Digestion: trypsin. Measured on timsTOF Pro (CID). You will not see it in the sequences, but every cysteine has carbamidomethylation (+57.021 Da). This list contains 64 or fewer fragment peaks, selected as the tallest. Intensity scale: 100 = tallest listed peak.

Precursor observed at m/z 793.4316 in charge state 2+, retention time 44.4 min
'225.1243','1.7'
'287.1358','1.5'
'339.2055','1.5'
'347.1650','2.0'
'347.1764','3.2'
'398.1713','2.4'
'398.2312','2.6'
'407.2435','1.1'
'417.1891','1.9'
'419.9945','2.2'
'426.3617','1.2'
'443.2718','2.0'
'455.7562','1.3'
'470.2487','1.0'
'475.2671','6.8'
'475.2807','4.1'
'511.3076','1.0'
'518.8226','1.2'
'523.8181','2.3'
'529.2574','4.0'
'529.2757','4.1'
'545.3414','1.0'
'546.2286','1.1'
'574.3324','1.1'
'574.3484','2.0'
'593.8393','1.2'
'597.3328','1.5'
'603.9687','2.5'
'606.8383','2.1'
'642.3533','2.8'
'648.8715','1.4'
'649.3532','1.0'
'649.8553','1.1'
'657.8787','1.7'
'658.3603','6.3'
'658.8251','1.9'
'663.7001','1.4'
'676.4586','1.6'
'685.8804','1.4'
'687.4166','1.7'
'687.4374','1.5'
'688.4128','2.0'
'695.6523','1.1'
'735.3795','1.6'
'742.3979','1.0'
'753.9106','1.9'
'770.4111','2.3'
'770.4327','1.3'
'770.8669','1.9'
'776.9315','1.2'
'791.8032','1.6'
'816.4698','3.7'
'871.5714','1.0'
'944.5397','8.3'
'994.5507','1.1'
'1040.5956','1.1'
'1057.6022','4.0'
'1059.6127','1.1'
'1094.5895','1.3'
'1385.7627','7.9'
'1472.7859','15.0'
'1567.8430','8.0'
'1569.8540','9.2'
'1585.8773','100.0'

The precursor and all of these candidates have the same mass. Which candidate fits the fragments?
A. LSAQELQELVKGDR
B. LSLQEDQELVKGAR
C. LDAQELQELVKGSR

Answer: A
Matched fragment ions of the b and y series: 12 for A, 3 for B and 1 for C.

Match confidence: 0.99
Explained peaks:
| m/z | ion |
|---|---|
| 1585.8773 | p |
| 1472.7859 | y13 |
| 944.5397 | y8 |
| 1385.7627 | y12 |
| 475.2671 | y4 |
| 529.2574 | b5 |
| 1057.6022 | y9 |
| 816.4698 | y7 |
| 642.3533 | b6 |
| 770.4111 | b7 |
| 347.1650 | y3 |
| 687.4166 | y6 |
| 287.1358 | int(SAQ) |
| 648.8715 | b12²⁺ |
| 1094.5895 | b10-NH3 |
| 593.8393 | y10²⁺ |
| 649.8553 | y11-NH3²⁺ 13C |
| 574.3324 | y5 |
| 1040.5956 | y9-NH3 |
| 649.3532 | y11-NH3²⁺ |